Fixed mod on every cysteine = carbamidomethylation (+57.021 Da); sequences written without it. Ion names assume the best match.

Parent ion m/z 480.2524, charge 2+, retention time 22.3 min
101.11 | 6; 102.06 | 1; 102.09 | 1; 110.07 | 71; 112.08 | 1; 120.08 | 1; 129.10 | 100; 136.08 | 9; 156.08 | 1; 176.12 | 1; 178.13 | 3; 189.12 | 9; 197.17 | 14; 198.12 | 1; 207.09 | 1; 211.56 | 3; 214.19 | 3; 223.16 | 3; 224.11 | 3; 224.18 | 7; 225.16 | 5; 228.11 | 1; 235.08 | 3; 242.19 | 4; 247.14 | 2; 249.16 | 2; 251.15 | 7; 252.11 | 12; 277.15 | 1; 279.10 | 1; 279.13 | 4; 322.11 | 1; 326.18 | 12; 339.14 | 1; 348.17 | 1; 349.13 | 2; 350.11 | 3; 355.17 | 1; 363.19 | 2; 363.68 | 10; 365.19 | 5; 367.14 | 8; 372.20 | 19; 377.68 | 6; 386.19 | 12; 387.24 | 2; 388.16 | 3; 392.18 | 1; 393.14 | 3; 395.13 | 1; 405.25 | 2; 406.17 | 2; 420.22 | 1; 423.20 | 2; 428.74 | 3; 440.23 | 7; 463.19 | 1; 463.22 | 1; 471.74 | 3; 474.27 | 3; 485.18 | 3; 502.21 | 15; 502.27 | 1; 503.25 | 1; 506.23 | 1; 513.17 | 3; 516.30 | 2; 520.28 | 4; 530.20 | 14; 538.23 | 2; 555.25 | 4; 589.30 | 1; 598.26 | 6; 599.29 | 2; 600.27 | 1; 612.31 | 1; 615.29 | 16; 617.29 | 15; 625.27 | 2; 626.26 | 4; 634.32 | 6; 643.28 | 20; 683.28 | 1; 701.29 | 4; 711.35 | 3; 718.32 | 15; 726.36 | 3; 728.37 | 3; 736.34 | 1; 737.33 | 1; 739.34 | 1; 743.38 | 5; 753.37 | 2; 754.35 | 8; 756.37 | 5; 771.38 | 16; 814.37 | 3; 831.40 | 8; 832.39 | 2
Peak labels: 189.12 -> y2, 326.18 -> y3, 440.23 -> y4, 555.25 -> y5, 718.32 -> y6, 831.40 -> y7, 242.19 -> b2, 405.25 -> b3, 520.28 -> b4, 634.32 -> b5, 771.38 -> b6, 386.19 -> b6++, 423.20 -> y4-NH3, 538.23 -> y5-NH3, 701.29 -> y6-NH3, 814.37 -> y7-NH3, 224.18 -> b2-H2O, 225.16 -> b2-NH3, 387.24 -> b3-H2O, 502.27 -> b4-H2O, 503.25 -> b4-NH3, 617.29 -> b5-NH3, 753.37 -> b6-H2O, 754.35 -> b6-NH3, 377.68 -> b6-NH3++, 101.11 -> a1, 214.19 -> a2, 743.38 -> a6, 471.74 -> precursor-NH3++, 223.16 -> HL-CO internal, 224.11 -> NH-CO internal, 249.16 -> LY-CO internal, 251.15 -> HL internal, 252.11 -> NH internal, 277.15 -> LY internal, 279.10 -> YD internal, 365.19 -> NHL internal, 367.14 -> DNH internal, 392.18 -> LYD internal, 393.14 -> YDN internal, 506.23 -> LYDN internal, 530.20 -> YDNH internal, 110.07 -> immonium H, 136.08 -> immonium Y
Peptide candidates: {"KLYDNHLG": "99%"}
PTMs: none
Molecular formula: C43H66N12O13
Monoisotopic mass: 958.4872 Da
Explained intensity: 52%
Bonds covered: 6 of 7
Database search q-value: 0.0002
Measured neutral mass: 958.490 Da

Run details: The sample originates from Macrostomum lignano. Experimental condition: strain: DV1; material: tail tissue; extract: deglycosylated. The protease here was Lys-N. Acquisition: HCD on Q Exactive.